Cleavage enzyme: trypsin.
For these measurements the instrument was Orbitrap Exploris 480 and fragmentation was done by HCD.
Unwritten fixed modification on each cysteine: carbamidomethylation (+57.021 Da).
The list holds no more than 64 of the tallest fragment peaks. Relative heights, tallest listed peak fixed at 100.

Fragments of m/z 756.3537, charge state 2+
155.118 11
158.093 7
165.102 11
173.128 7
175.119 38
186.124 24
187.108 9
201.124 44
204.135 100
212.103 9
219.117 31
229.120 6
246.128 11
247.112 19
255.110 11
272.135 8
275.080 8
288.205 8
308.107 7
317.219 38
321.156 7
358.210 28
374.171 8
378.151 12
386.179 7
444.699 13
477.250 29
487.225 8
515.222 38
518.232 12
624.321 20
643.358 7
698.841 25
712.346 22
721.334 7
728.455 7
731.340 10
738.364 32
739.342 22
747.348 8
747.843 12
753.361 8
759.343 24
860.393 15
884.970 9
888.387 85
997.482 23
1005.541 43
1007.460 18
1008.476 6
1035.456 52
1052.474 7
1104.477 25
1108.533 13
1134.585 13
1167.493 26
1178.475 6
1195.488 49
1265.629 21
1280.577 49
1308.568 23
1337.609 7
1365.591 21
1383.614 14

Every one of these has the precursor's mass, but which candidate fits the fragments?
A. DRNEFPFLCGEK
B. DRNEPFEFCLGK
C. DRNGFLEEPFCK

Choose B, DRNEPFEFCLGK.

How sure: 0.99
Ions assigned:
m/z 204.135: y2 +GK
m/z 317.219: y3 +L
m/z 477.250: y4 +C
m/z 624.321: y5 +F
m/z 753.361: y6 +E
m/z 997.482: y8 +PF
m/z 698.841: y11 2+ +RNE
m/z 272.135: b2 +DR
m/z 386.179: b3 +N
m/z 515.222: b4 +E
m/z 759.343: b6 +PF
m/z 888.387: b7 +E
m/z 444.699: b7 2+
m/z 1035.456: b8 +F
m/z 518.232: b8 2+
m/z 1195.488: b9 +C
m/z 1308.568: b10 +L
m/z 1365.591: b11 +G
m/z 186.124: y2-H2O
m/z 187.108: y2-NH3
m/z 255.110: b2-NH3
m/z 487.225: a4
m/z 860.393: a7
m/z 1007.460: a8
m/z 1167.493: a9
m/z 1280.577: a10
m/z 747.348: precursor-H2O 2+
m/z 747.843: precursor-NH3 2+
m/z 308.107: int FC
m/z 374.171: int EPF